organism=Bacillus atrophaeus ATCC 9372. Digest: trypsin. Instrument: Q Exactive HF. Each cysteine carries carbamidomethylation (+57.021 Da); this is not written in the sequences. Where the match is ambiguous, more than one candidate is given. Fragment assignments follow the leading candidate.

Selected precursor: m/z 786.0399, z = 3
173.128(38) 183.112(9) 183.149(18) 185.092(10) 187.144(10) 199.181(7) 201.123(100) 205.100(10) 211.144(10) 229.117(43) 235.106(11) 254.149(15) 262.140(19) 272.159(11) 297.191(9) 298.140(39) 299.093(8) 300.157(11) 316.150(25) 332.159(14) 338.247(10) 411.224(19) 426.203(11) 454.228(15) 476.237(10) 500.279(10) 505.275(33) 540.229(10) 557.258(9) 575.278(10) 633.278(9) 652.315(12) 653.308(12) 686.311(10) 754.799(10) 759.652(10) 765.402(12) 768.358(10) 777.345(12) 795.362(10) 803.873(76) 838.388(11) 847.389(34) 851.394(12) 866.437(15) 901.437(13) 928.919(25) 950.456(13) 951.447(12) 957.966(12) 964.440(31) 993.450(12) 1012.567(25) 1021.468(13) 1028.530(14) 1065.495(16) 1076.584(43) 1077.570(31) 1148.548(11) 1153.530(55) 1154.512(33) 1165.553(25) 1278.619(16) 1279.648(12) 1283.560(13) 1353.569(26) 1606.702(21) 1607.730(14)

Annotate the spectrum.
185.092	SP internal
201.123	a2
229.117	b2
235.106	AY internal
254.149	PGV internal
262.140	y2
272.159	SLA internal
298.140	b3-18
300.157	VAE internal
316.150	b3
411.224	b4-18
454.228	PGVAE internal
540.229	y4
653.308	y5
795.362	y14-17^2
803.873	y14^2
838.388	y15-18^2
847.389	y15^2
928.919	y16^2
964.440	y17^2
1153.530	y9

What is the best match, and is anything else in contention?
DLSLAYSPGVAEPCKDIYDDK
How sure: firm, 99%
Another precursor seems to contribute: ITAEAHNNVSQLPLTLM(ox)PFNK, charge 3, m/z 785.41; its peaks: y4 505.275, y5 652.315, b8 851.394, y7 866.437, y9 1076.584, b11 1165.553